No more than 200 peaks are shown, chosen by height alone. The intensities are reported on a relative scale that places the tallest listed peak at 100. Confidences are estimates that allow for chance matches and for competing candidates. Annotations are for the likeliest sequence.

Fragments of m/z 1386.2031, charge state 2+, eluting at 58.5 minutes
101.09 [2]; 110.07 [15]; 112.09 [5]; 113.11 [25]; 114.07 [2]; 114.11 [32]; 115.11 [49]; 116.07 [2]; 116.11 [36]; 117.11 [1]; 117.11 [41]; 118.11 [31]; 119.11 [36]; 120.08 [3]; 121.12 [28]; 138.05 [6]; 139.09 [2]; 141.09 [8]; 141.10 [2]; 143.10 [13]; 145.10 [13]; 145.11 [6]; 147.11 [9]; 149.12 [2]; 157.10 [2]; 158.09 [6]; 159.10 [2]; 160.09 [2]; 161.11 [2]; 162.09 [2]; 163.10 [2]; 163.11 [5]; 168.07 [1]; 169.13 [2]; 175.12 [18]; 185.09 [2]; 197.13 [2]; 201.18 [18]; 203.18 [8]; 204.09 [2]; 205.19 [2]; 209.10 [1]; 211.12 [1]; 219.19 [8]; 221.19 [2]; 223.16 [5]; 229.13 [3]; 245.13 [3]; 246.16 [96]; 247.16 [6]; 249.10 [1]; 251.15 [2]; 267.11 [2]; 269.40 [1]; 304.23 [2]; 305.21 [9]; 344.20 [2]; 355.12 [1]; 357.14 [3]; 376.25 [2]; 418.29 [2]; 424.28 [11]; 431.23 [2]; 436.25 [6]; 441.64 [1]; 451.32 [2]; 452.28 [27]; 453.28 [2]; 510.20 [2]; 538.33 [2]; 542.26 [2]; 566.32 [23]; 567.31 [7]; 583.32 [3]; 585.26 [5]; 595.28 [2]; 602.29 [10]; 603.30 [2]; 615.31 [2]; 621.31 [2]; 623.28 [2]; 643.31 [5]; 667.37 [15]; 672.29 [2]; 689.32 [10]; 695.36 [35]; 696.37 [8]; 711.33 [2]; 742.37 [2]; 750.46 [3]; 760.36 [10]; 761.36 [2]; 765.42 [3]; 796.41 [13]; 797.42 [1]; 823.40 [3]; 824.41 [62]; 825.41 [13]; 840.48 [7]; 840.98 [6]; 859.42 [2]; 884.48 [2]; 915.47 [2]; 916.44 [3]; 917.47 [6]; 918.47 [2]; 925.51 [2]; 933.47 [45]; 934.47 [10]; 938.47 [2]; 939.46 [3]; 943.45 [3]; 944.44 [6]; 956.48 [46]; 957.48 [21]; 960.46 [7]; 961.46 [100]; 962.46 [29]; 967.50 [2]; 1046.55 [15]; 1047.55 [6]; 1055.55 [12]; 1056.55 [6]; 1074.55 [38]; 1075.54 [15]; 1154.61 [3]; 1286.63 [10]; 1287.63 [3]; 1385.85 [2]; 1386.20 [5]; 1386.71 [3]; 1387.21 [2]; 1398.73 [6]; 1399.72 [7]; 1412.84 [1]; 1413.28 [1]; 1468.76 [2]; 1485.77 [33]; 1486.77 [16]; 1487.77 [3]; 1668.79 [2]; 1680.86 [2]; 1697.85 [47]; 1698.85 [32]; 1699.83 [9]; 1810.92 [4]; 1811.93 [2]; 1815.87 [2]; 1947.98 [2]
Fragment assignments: 175.12 y1 +R, 246.16 y2 +A, 602.29 y6, 689.32 y7 +S, 760.36 y8 +A, 859.42 y9 +V, 956.48 y10 +P, 1055.55 y11 +V, 1154.61 y12 +V, 1398.73 y14 +PF, 1485.77 y15 +S, 1697.85 y17 +PD, 1810.92 y18 +I, 1947.98 y19 +H, 452.28 b1 +(itraq8)-F, 566.32 b2 +N, 695.36 b3 +E, 824.41 b4 +E, 961.46 b5 +H, 1074.55 b6 +I, 1286.63 b8 +PD, 158.09 y1-NH3, 229.13 y2-NH3, 585.26 y6-NH3, 672.29 y7-NH3, 938.47 y10-H2O, 939.46 y10-NH3, 1468.76 y15-NH3, 943.45 b5-H2O, 944.44 b5-NH3, 1699.83 b12-NH3, 424.28 a1, 538.33 a2, 667.37 a3, 796.41 a4, 933.47 a5, 1046.55 a6, 1386.20 p²⁺, 157.10 int SP-CO, 169.13 int VP-CO, 185.09 int SP, 197.13 int VP, 223.16 int HI-CO, 245.13 int PF, 249.10 int EH-H2O, 251.15 int HI, 267.11 int EH, 344.20 int PFV, 357.14 int PSGD, 431.23 int SPFV, 510.20 int NEEH, 643.31 int PDSPFV, 110.07 Imm-H, 112.09 Imm-R-NH3, 113.11 tag reporter, 114.11 tag reporter, 115.11 tag reporter, 116.11 tag reporter, 117.11 tag reporter, 117.11 tag reporter, 118.11 tag reporter, 119.11 tag reporter, 121.12 tag reporter, 247.16 y2 M+1, 453.28 b1 M+1, 603.30 y6 M+1, 696.37 b3 M+1, 761.36 y8 M+1, 797.42 a4 M+1, 825.41 b4 M+1, 934.47 a5 M+1, 957.48 y10 M+1, 962.46 b5 M+1, 1047.55 a6 M+1, 1056.55 y11 M+1, 1287.63 b8 M+1, 1486.77 y15 M+1, 1487.77 y15 M+2, 1698.85 y17 M+1, 1811.93 y18 M+1
Proposed peptides:
1. (itraq8)-FNEEHIPDSPFVVPVASPSGDAR (high)
Modified residues: an iTRAQ 8-plex tag on the N-terminus; Precursor mass error: +1.7 ppm; Bonds covered: 17 of 22; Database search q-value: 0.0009; Measured neutral mass: 2770.392 Da; Order taken from the database: P7-D8, P10-F11, P18-D21

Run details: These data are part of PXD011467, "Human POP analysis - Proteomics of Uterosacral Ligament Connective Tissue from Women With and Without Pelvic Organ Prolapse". Biological source: Homo sapiens. Experimental condition: material: uterosacral ligament connective tissue. The protein sample was treated with trypsin for digestion. Mass spectrometer used: Q Exactive.